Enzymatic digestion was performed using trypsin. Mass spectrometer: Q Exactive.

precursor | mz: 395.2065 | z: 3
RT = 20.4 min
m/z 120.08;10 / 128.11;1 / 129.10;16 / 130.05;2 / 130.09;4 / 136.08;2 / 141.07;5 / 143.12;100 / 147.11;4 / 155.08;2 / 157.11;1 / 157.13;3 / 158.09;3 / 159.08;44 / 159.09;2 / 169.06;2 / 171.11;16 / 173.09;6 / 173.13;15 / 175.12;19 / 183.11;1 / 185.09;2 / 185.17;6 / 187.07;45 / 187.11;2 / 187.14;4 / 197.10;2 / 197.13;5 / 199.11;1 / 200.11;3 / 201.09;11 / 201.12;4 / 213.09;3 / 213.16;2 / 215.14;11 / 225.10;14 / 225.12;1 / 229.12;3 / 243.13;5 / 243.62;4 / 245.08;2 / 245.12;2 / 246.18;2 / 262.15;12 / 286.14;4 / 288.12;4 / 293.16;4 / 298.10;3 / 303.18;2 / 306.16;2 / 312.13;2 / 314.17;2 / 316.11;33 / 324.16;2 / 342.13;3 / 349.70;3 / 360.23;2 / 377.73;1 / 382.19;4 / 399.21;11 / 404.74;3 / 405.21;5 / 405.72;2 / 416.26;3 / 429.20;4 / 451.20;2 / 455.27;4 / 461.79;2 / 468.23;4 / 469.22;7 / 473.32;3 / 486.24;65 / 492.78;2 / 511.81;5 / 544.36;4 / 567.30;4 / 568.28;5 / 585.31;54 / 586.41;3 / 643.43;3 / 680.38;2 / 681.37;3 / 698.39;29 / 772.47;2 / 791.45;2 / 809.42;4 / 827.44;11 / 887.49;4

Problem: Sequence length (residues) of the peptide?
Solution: 11 residues in total.

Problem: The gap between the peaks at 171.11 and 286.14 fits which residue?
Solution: Gap: 115.03 | Match: aspartate (D) | Residue mass: 115.03

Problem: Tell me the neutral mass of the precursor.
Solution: 1182.598 Da = 3 × (m/z − 1.00728).

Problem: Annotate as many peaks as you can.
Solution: 143.12 -> a2, 157.11 -> y1-H2O, 158.09 -> y1-NH3, 159.08 -> int DA-CO, 171.11 -> b2, 173.09 -> int AE-CO, 175.12 -> y1, 185.17 -> int LV-CO, 187.07 -> int DA, 187.11 -> int VS, 197.10 -> int SH-CO, 200.11 -> y3++, 201.09 -> int AE, 201.12 -> int LD-CO, 213.16 -> int LV, 215.14 -> int EL-CO, 225.10 -> int SH, 225.12 -> int EL-H2O, 229.12 -> int LD, 243.13 -> int EL, 243.62 -> y4++, 245.12 -> y2-NH3, 262.15 -> y2, 286.14 -> b3, 293.16 -> y5++, 298.10 -> int DAE-H2O, 306.16 -> int VSH-H2O, 312.13 -> int SHS, 314.17 -> int AEL, 316.11 -> int DAE, 324.16 -> int VSH, 349.70 -> y6++, 382.19 -> y3-NH3, 399.21 -> y3, 405.21 -> y7-H2O++, 429.20 -> int LDAE, 468.23 -> y4-H2O, 469.22 -> y4-NH3, 486.24 -> y4, 567.30 -> y5-H2O, 568.28 -> y5-NH3, 585.31 -> y5, 680.38 -> y6-H2O, 681.37 -> y6-NH3, 698.39 -> y6, 809.42 -> y7-H2O, 827.44 -> y7

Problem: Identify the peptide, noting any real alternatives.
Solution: GLDAELVSHSR, probability 99%

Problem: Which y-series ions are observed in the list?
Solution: y1, y2, y3, y4, y5, y6 and y7.

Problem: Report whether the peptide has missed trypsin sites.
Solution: None.

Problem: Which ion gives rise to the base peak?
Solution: You are looking at a2 at m/z 143.12, which corresponds to the first 2 residues (GL), charge 1+, minus CO.

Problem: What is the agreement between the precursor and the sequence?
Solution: That is an error of -1.4 ppm, since the calculated m/z is 395.2070.